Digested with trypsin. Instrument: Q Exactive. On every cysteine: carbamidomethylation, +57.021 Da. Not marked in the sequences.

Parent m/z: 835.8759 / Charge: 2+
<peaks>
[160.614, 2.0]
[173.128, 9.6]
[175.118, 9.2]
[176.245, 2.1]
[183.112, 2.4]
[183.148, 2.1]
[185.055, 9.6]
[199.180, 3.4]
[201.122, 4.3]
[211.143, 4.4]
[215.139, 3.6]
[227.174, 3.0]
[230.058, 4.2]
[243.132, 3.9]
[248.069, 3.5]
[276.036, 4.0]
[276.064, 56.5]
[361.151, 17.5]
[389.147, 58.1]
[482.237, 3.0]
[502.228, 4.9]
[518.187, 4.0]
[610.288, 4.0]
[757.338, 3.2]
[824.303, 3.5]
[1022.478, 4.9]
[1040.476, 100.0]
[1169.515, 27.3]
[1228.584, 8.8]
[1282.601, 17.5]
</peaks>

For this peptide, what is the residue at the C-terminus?
R, that is, arginine.

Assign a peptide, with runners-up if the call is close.
* CDILEPTTMQGYSR	very strong, 99%

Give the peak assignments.
* 175.118 = y_1
* 199.180 = int(IL-CO)
* 215.139 = int(LE-CO)
* 227.174 = int(IL)
* 243.132 = int(LE)
* 248.069 = a_2
* 276.064 = b_2
* 361.151 = a_3
* 389.147 = b_3
* 482.237 = y_4
* 502.228 = b_4
* 610.288 = y_5
* 1022.478 = y_9-H2O
* 1040.476 = y_9
* 1169.515 = y_10
* 1282.601 = y_11

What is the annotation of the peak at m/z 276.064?
The peak at m/z 276.064 comes from b_2, that is, the first 2 residues (CD), charge 1+.

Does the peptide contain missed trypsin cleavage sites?
Zero.

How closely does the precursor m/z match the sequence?
Against the calculated m/z of 835.8793, the error is -4.0 ppm.

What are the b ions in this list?
b2, b3 and b4.